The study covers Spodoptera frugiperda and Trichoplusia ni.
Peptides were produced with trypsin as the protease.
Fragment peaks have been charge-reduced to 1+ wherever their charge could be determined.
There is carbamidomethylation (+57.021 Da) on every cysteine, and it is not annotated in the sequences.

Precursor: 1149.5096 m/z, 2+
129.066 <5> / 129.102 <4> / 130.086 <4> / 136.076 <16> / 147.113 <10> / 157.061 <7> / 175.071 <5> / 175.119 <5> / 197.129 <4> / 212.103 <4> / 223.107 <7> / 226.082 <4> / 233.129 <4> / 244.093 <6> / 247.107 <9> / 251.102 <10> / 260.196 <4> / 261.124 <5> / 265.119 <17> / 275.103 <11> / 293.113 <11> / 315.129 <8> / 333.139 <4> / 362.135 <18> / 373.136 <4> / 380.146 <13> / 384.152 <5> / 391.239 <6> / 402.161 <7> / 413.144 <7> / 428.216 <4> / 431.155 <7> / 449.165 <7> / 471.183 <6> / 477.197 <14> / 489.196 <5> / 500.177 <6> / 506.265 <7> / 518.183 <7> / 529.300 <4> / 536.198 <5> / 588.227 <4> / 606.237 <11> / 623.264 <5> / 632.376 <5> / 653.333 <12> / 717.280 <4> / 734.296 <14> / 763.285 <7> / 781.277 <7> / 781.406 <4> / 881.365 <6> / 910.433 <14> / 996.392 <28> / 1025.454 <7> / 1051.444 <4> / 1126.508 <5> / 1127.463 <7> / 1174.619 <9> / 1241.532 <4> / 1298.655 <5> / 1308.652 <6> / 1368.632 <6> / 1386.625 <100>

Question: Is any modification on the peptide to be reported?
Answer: Negative.

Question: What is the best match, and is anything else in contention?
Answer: EYSSSSGTIPYTDEQFDMIK (99%)

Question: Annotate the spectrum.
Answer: y1-H2O (129.102), y1-NH3 (130.086), imm(Y) (136.076), y1 (147.113), int. SS-H2O (157.061), int. SS (175.071), int. YS-CO (223.107), int. PY-CO (233.129), int. YS (251.102), y2 (260.196), int. PY (261.124), a2 (265.119), b2-H2O (275.103), b2 (293.113), int. SSGT (333.139), b3-H2O (362.135), int. DEQ (373.136), b3 (380.146), y3 (391.239), b4-H2O (449.165), int. PYTD (477.197), y4 (506.265), b5-H2O (536.198), int. PYTDE (606.237), y5 (653.333), int. PYTDEQ (734.296), y7 (910.433), y8 (1025.454), y9 (1126.508), y11 (1386.625)

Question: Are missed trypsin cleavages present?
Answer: No missed sites.

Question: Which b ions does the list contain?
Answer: b2 and b3.